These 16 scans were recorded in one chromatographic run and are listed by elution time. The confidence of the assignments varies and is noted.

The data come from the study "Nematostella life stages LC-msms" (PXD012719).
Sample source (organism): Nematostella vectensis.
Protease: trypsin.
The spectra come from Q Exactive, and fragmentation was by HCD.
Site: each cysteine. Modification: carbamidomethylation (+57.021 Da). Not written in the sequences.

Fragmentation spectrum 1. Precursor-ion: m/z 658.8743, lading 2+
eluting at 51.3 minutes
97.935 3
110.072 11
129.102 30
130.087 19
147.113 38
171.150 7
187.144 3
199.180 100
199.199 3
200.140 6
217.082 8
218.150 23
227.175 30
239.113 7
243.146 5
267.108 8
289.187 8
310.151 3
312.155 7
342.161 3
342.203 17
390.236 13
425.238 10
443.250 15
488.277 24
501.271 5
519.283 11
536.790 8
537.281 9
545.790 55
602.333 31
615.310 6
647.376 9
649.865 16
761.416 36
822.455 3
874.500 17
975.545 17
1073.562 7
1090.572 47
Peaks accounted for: y1-H2O (129.102), y1-NH3 (130.087), y1 (147.113), a2 (199.180), y2-H2O (200.140), int DT (217.082), y2 (218.150), b2 (227.175), int NK (243.146), y3 (289.187), b3 (342.203), y4 (390.236), b4-H2O (425.238), b4 (443.250), y9 2+ (488.277), y5-H2O (501.271), y5 (519.283), y10-H2O 2+ (536.790), y10-NH3 2+ (537.281), y10 2+ (545.790), y11 2+ (602.333), y6 (647.376), parent-H2O 2+ (649.865), y7 (761.416), y8 (874.500), y9 (975.545), y10 (1090.572)
Best hit: LLDTINKETAAK (confidence 0.75); something else (confidence 0.25)
Observed mass: 1315.734 Da

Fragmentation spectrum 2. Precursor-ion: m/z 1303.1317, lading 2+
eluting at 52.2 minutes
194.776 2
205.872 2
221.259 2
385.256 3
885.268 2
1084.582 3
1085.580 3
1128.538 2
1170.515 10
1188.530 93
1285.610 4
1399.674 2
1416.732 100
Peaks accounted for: none made
Best hit: unassigned
Observed mass: 2604.249 Da

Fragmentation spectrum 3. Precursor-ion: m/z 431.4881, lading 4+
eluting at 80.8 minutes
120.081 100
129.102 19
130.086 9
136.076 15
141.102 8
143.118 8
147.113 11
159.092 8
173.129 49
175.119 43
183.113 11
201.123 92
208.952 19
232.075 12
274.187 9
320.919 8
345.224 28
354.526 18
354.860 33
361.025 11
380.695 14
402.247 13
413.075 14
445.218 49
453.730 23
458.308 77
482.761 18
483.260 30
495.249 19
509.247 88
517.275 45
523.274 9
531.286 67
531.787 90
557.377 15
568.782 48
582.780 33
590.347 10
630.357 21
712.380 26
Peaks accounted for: imm(F) (120.081), y1 (175.119), y2 (274.187), y3 (345.224), b6 2+ (380.695), b7 2+ (445.218), y4 (458.308), b8 2+ (509.247), y5 (557.377), b9 2+ (582.780)
Best hit: RRENGFEQFVLAVR with an M+2 precursor (confidence 0.99)
PTMs: none
Molecular formula: C76H121N25O21
Bonds covered: 8 of 13
Observed mass: 1721.923 Da (M+2 peak)

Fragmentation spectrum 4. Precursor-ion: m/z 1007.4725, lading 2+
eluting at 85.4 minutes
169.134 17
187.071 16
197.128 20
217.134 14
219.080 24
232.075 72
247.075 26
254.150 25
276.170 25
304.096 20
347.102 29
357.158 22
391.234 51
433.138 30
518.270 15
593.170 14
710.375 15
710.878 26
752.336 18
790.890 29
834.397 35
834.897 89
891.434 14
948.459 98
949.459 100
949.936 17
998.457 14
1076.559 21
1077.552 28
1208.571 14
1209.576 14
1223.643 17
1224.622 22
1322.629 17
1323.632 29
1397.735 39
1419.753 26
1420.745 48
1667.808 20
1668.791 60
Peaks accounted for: b2 (232.075), y14 2+ (834.397), y14 2+ 13C (834.897), y10 (1208.571), y10 13C (1209.576), y11 (1322.629), y11 13C (1323.632), y14 (1667.808)
Best hit: ACLPTFNSGEMVECIRK with an M+2 precursor (confidence 0.50); ACLPTFN[Deamidated]SGEMVECIRK with an M+1 precursor (confidence 0.25); something else (confidence 0.25)
The 1 Da shift has two readings: isotope or deamidation.
Observed mass: 2012.930 Da (M+2 peak)

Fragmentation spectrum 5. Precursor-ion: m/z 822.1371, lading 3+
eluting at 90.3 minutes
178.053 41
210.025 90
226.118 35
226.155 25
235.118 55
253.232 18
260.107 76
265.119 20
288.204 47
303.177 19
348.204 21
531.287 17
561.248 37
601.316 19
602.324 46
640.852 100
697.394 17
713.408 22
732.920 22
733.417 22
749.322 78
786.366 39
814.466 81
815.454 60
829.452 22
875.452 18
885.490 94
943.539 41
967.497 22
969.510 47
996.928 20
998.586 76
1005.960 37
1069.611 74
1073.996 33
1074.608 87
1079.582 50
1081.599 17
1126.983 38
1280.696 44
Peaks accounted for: int KP (226.155), int PH (235.118), int PHI (348.204), b12 2+ (640.852), b13 2+ (697.394), y6 (713.408), b14 2+ (732.920), b14 2+ 13C (733.417), y7 (814.466), parent-H2O 3+ (815.454), y8 (885.490), b19-H2O 2+ (943.539), y9 (998.586), y10 (1069.611), y20 2+ (1074.608), b12 (1280.696)
Best hit: SVKPHILSVFGDIALATGPHFKK with an M+2 precursor (confidence 0.90)
PTMs: none
Molecular formula: C116H184N30O29
Bonds covered: 7 of 22
Observed mass: 2463.389 Da (M+2 peak)

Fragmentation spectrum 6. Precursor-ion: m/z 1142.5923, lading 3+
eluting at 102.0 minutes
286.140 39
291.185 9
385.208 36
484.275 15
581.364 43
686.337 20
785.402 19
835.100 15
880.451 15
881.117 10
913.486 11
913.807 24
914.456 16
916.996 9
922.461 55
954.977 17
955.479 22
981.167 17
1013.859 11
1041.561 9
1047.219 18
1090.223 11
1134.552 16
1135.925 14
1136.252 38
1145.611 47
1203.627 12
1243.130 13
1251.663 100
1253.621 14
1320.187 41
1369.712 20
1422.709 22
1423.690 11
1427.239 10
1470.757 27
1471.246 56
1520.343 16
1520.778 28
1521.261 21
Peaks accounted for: b3 (286.140), y4 2+ (291.185), b4 (385.208), b5 (484.275), y4 (581.364), b7 (686.337), b8 (785.402), b9 (922.461), y17 2+ (1041.561), b11 (1134.552), parent-H2O 3+ (1135.925), parent-NH3 3+ (1136.252), y19 2+ (1145.611), y21-NH3 2+ (1243.130), y21 2+ (1251.663), y22 2+ (1320.187), y23 2+ (1369.712), y24 2+ (1427.239), y25 2+ (1470.757)
Best hit: GVEVVSDVHPDHAHILSYQALEFLADLHRR with an M+2 precursor (confidence 0.90)
PTMs: none
Molecular formula: C153H235N45O45
Bonds covered: 10 of 29
Observed mass: 3424.755 Da (M+2 peak)

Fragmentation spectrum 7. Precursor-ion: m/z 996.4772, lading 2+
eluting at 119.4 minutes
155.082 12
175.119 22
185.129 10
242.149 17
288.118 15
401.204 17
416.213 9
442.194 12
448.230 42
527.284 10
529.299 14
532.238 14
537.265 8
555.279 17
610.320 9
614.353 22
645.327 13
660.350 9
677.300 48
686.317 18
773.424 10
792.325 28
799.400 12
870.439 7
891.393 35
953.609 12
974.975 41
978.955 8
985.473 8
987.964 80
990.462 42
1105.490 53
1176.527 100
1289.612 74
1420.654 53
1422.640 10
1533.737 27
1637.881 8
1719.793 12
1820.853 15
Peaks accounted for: y1 (175.119), int LA (185.129), int TGE (288.118), int TGEL (401.204), b4-NH3 (442.194), y3 (448.230), b5-NH3 (555.279), y5 (677.300), b6-NH3 (686.317), y6 (792.325), b7-NH3 (799.400), b8-NH3 (870.439), y7 (891.393), b9-NH3 (985.473), parent-NH3 2+ (987.964), y8 (990.462), y9 (1105.490), y10 (1176.527), y11 (1289.612), y12 (1420.654), y13 (1533.737), y15 (1719.793), y16 (1820.853)
Best hit: [Carbamyl]-KTGELMLADVVDNDSWR (confidence 0.90)
PTMs: carbamylation on the N-terminus
Molecular formula: C84H134N24O30S
Bonds covered: 13 of 16
Observed mass: 1990.940 Da

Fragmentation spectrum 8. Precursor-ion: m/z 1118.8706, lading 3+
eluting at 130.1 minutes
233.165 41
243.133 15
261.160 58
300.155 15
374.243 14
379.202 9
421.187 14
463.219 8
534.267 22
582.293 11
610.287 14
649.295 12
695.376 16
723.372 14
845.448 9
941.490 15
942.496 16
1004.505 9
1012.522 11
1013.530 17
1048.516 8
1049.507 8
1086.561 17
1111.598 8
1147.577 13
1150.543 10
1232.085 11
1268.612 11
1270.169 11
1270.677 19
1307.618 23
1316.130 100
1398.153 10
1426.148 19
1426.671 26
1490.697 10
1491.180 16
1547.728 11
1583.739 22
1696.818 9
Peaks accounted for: a2 (233.165), int LE (243.133), b2 (261.160), int LEG (300.155), b3 (374.243), y3 (421.187), int LEGY (463.219), y4 (534.267), y5 (649.295), a6 (695.376), b6 (723.372), y18 2+ (1049.507), y9 (1147.577), y20 2+ (1150.543), b22 2+ (1232.085), y23-NH3 2+ (1307.618), y23 2+ (1316.130), y25 2+ (1426.148), y26 2+ (1490.697), y13 (1583.739), y14 (1696.818)
Best hit: LFLEGYPAYTTSAGWLGYTDKQIEDLCNK with an M+1 precursor (confidence 0.90)
PTMs: only the fixed ones
Molecular formula: C153H225N35O48S
Bonds covered: 13 of 28
Observed mass: 3353.590 Da (M+1 peak)

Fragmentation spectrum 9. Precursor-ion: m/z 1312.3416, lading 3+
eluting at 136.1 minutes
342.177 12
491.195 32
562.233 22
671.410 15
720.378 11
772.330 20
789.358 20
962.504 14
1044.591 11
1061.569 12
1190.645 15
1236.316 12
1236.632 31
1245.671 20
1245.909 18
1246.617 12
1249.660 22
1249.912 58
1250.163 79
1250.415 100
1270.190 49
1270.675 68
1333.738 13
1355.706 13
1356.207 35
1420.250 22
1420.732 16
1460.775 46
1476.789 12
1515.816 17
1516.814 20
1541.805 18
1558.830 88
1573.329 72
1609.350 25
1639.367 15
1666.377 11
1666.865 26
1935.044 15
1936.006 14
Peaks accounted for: int PFMD (491.195), int PFMDA (562.233), b7-NH3 (772.330), b7 (789.358), y11 (1333.738), y24 2+ (1355.706), y24 2+ 13C (1356.207), y26 2+ (1460.775), y28 2+ (1573.329), y30 2+ (1666.377), y30 2+ 13C (1666.865)
Best hit: LNPFMDAPQPIGFQATISAPHMHVYALQILEDQLK with an M+1 precursor (confidence 0.60); something else (confidence 0.40)
Observed mass: 3934.003 Da (M+1 peak)

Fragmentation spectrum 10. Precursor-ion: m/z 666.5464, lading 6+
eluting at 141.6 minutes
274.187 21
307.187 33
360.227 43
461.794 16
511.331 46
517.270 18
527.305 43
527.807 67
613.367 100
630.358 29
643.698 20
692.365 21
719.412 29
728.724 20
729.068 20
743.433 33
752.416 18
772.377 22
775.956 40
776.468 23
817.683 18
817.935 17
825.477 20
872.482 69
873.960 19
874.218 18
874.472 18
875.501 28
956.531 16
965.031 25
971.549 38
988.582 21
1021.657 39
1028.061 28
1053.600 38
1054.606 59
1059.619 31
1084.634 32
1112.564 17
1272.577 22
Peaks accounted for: y2 (274.187), y5 2+ (307.187), b9 2+ (461.794), b10 2+ (511.331), y5 (613.367), b19 3+ (643.698), y13 2+ (719.412), y14 2+ (775.956), y15 2+ (825.477), y7 (875.501), b19-NH3 2+ (956.531), b19 2+ (965.031), y8-NH3 (971.549), y8 (988.582), b10 (1021.657), y9 (1059.619)
Best hit: AGSKRPLLVVPPGAHFTEAWSAAVLGALHALYVPIEVR with an M+1 precursor (confidence 0.90)
PTMs: none
Molecular formula: C187H294N50O47
Bonds covered: 11 of 37
Observed mass: 3993.235 Da (M+1 peak)

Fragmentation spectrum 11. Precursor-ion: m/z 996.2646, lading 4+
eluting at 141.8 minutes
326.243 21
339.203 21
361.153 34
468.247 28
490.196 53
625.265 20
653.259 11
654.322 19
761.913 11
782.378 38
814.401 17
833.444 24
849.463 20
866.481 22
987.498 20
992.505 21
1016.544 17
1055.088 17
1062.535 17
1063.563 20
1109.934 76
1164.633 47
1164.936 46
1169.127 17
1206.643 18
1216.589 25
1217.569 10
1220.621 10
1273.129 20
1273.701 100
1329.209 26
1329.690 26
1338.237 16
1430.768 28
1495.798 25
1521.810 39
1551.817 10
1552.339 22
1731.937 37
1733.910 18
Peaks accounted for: int PQL (339.203), b3 (361.153), int PQLE (468.247), b4 (490.196), a5 (625.265), b5 (653.259), int PQLEW (654.322), int PQLEWQ (782.378), y22 3+ (849.463), y15 2+ (866.481), y28 3+ (1109.934), y10 (1206.643), y22 2+ (1273.701), y23-NH3 2+ (1329.209), y24 2+ (1430.768), y13 (1521.810), y26 2+ (1551.817), y15 (1731.937)
Best hit: TCVEYPQLEWQPLLDTFKPLPFAGFSKEEQLLR with an M+2 precursor (confidence 0.90)
PTMs: only the fixed ones
Molecular formula: C186H279N43O52S
Bonds covered: 9 of 32
Observed mass: 3981.029 Da (M+2 peak)

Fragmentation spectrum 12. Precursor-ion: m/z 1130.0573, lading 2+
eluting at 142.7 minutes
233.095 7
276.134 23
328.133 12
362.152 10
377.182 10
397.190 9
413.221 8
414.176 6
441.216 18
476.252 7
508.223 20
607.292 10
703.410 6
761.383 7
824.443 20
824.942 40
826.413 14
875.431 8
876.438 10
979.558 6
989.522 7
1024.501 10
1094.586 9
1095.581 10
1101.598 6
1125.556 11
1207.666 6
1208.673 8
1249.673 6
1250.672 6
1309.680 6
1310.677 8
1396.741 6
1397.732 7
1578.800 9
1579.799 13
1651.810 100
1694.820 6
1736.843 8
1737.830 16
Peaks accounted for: b2 (233.095), b3-H2O (362.152), int TFQ (377.182), int TFQV (476.252), b4 (508.223), b5 (607.292), y15 2+ (826.413), y8 (1024.501), y9 (1125.556), y11 (1309.680), y11 13C (1310.677), y15 (1651.810)
Best hit: MTFQVPGGMAITGAMLQWYR with an M+1 precursor (confidence 0.90)
PTMs: none
Molecular formula: C102H156N26O26S3
Bonds covered: 6 of 19
Observed mass: 2258.100 Da (M+1 peak)

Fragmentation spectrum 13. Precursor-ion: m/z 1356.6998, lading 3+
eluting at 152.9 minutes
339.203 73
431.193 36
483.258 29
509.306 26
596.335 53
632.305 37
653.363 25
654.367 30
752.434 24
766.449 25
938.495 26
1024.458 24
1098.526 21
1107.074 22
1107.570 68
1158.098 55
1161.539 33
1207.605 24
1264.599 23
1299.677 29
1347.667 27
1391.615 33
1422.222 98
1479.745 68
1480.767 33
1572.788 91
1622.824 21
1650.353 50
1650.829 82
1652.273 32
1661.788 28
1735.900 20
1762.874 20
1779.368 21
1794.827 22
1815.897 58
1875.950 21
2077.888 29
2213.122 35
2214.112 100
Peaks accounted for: int PVAA (339.203), int N[Deamidated]PAF (431.193), int PVAASG (483.258), b6 (509.306), b7 (596.335), y5 (632.305), b8 (653.363), b8 13C (654.367), b9 (766.449), y9 (1024.458), y21 2+ (1107.074), y21 2+ 13C (1107.570), y10 (1161.539), y12 (1391.615), y27 2+ (1422.222), y28 2+ (1479.745), y29 2+ (1572.788), y31 2+ (1650.829), y33 2+ (1735.900), y34 2+ (1779.368), y21 (2213.122), y21 13C (2214.112)
Best hit: GIPVAASGIGVWN[Deamidated]PAFDVTPAGLITGIVTEHGTFSPQEMK with an M+2 precursor (confidence 0.90)
PTMs: deamidation on N13
Molecular formula: C185H285N45O56S
Bonds covered: 12 of 39
Observed mass: 4067.078 Da (M+2 peak)

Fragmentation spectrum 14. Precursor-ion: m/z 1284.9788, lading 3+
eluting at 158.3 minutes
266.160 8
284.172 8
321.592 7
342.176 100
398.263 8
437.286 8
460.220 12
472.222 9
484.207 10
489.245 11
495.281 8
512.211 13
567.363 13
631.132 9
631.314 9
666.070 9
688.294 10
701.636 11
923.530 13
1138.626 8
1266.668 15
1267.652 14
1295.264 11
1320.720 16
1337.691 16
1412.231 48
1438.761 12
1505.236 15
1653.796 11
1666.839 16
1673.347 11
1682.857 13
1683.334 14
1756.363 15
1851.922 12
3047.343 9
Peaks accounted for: y2-H2O (266.160), y2 (284.172), b3 (342.176), b4-NH3 (472.222), int PAEAD (484.207), b4 (489.245), y5 (567.363), y8 (923.530), y11 (1266.668), y12 (1337.691), y25 2+ (1412.231), y13 (1438.761), y27 2+ (1505.236), y30 2+ (1653.796), y31-H2O 2+ (1673.347), y17 (1851.922)
Best hit: NQVFGPAEADPEYQLIVEAN[Deamidated]NLTAEVDNEIGIIHK with an M+1 precursor (confidence 0.40); NQVFGPAEADPEYQLIVEANN[Deamidated]LTAEVDNEIGIIHK with an M+1 precursor (confidence 0.40); something else (confidence 0.20)
Observed mass: 3851.915 Da (M+1 peak)

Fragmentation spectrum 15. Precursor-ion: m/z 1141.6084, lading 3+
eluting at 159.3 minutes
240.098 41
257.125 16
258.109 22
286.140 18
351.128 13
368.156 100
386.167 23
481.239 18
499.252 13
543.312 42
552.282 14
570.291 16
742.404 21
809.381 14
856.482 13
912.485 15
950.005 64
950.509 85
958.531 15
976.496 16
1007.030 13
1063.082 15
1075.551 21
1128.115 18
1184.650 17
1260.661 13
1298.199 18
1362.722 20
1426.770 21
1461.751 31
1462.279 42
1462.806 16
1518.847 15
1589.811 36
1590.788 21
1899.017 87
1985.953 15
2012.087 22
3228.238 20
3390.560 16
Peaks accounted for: b2-H2O (240.098), int QQ (257.125), b2 (258.109), b3-H2O (368.156), b3 (386.167), b4-H2O (481.239), b4 (499.252), b5-H2O (552.282), b5 (570.291), y6-H2O (742.404), b7-H2O (809.381), y17 2+ (950.005), y17 2+ 13C (950.509), y8 (976.496), y19 2+ (1063.082), y9 (1075.551), y11 (1260.661), y23 2+ (1298.199), y24 2+ (1362.722), y25 2+ (1426.770), y26 2+ (1462.279), y27 2+ (1518.847), y14 (1589.811), y17 (1899.017), y18 (2012.087)
Best hit: EQQLAQEQ[Deamidated]VLELLPLVSEINAVSEELDKQK with an M+1 precursor (confidence 0.85); something else (confidence 0.15)
PTMs: deamidation on Q8
Molecular formula: C149H249N37O54
Bonds covered: 13 of 29
Observed mass: 3421.803 Da (M+1 peak)

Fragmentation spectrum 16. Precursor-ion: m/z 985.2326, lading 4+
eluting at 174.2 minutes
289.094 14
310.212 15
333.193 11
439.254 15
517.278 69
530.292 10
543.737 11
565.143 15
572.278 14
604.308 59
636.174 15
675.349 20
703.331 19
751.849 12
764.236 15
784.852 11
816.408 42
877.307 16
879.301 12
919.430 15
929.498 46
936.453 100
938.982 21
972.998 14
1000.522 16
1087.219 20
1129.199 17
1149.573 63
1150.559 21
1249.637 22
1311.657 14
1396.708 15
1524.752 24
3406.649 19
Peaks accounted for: int QC (289.094), int PVL (310.212), y2 (333.193), int PVLE (439.254), y4 (517.278), int CCED (565.143), b6 (572.278), y5 (604.308), y6 (675.349), b7 (703.331), b8 (816.408), y8-NH3 (919.430), b9 (929.498), y8 (936.453), y17-NH3 2+ (972.998), b10 (1000.522), y10 (1149.573), y13 (1524.752)
Best hit: AAGVCLMLLAQCCEDAIVQPVLEFVNVNFASPSWK with an M+1 precursor (confidence 0.70); AAGVCLMLLAQCCEDAIVQ[Deamidated]PVLEFVNVNFASPSWK (confidence 0.05); AAGVCLMLLAQ[Deamidated]CCEDAIVQPVLEFVNVNFASPSWK (confidence 0.05); something else (confidence 0.20)
Observed mass: 3936.901 Da (M+1 peak)